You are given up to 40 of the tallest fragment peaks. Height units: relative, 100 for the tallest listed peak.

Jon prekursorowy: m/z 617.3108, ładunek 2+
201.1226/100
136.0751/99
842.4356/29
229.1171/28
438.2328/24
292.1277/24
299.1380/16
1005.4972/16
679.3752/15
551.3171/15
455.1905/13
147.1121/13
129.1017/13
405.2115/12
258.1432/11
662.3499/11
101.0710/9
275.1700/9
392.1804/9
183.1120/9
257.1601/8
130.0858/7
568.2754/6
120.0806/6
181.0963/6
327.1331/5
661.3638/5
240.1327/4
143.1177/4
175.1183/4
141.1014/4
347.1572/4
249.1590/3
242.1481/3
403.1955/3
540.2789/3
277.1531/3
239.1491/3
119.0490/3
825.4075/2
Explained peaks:
- y1 +K, 147.1121
- y2 +Q, 275.1700
- y3 +Y, 438.2328
- y4 +I, 551.3171
- y5 +Q, 679.3752
- y6 +Y, 842.4356
- y7 +Y, 1005.4972
- b2 +DL, 229.1171
- b3 +Y, 392.1804
- y1-H2O, 129.1017
- y1-NH3, 130.0858
- y2-H2O, 257.1601
- y2-NH3, 258.1432
- y5-NH3, 662.3499
- y6-NH3, 825.4075
- a2, 201.1226
- internal-QI, 242.1481
- internal-LY-CO, 249.1590
- internal-LY, 277.1531
- internal-YQ, 292.1277
- internal-YY-CO, 299.1380
- internal-YY, 327.1331
- internal-YQI, 405.2115
- internal-YYQ, 455.1905
- internal-LYYQ, 568.2754
- Q immonium, 101.0710
- Y immonium, 136.0751
Ranking:
#1 DLYYQIYQK, probability 0.99
Elemental formula: C59H84N12O17 | Calculated mass: 1232.6077 Da | Matched intensity: 90% | Bonds covered: 7 of 8 | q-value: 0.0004 | Protein: Glycoprotein 130 (gp130, Q95US4) | Residues: 36-44 | Species: Dictyostelium discoideum | Precursor neutral mass: 1232.607 Da

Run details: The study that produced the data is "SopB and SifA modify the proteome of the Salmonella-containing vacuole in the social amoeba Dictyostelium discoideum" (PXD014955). Species in the dataset: Dictyostelium discoideum and Salmonella enterica subsp. enterica serovar Typhimurium str. 14028S. The sample: fraction: gel slice 3. Proteolysis: trypsin. Fragment spectra were generated by HCD and measured on Q Exactive.